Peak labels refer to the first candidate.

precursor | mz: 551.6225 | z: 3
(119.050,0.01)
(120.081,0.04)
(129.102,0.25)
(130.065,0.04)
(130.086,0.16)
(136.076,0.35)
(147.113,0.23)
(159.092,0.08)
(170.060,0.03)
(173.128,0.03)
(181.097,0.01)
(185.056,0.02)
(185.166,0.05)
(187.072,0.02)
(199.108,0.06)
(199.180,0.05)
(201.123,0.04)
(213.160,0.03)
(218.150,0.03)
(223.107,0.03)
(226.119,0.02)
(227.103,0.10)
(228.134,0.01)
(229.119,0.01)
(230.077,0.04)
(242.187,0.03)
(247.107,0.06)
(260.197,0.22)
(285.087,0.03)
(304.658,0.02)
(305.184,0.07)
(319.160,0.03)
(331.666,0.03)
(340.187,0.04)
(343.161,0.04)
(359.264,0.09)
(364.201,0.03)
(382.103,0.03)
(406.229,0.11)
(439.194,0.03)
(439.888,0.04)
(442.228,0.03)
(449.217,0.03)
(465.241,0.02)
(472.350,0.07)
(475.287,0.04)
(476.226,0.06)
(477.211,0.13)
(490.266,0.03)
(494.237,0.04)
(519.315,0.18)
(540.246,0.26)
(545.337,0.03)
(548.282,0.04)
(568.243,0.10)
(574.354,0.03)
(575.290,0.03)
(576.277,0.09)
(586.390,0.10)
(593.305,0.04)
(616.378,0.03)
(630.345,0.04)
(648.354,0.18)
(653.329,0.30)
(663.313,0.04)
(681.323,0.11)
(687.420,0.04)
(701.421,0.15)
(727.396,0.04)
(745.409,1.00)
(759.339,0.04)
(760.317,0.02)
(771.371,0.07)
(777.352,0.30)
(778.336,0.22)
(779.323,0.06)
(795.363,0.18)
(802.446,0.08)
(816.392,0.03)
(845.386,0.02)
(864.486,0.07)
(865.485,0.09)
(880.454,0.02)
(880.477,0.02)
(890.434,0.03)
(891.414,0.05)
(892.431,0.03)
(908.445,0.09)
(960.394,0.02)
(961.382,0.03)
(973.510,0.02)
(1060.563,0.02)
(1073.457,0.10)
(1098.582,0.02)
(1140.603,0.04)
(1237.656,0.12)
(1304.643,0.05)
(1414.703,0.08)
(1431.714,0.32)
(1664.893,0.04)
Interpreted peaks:
- 147.113: y1
- 218.150: y2
- 305.184: y3
- 406.229: y4
- 519.315: y5
- 648.354: y6
- 745.409: y7
- 973.510: y9
- 1060.563: y10
- 494.237: b4
- 593.305: b5
- 795.363: b7
- 908.445: b8
- 129.102: y1-H2O
- 130.086: y1-NH3
- 201.123: y2-NH3
- 630.345: y6-H2O
- 727.396: y7-H2O
- 364.201: y7-H2O²⁺
- 476.226: b4-H2O
- 477.211: b4-NH3
- 575.290: b5-H2O
- 576.277: b5-NH3
- 663.313: b6-NH3
- 331.666: b6-H2O²⁺
- 777.352: b7-H2O
- 778.336: b7-NH3
- 890.434: b8-H2O
- 891.414: b8-NH3
- 880.454: a8
- 199.108: int PE-CO
- 227.103: int PE
- 229.119: int DL
- 340.187: int LPE
- 439.194: int HVSD
Proposed sequence: QDLHVSDLPELTSAK (confidence 99%)
Modified residues: none
Molecular formula: C71H117N19O26
Calculated mass: 1651.8417 Da
Bonds covered: 11 of 14
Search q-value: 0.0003
Protein: Electron transfer flavoprotein subunit alpha (NEMVEDRAFT_v1g181047, A7RR94)
Position in protein: 210-224
Observed mass: 1651.846 Da
Stretches of unproven order: Q1-H4

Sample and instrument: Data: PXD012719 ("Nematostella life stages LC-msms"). Source species: Nematostella vectensis. The protein sample was treated with trypsin for digestion. For these measurements the instrument was Q Exactive. Where isotope peaks gave a fragment's charge, it was converted to its singly charged m/z.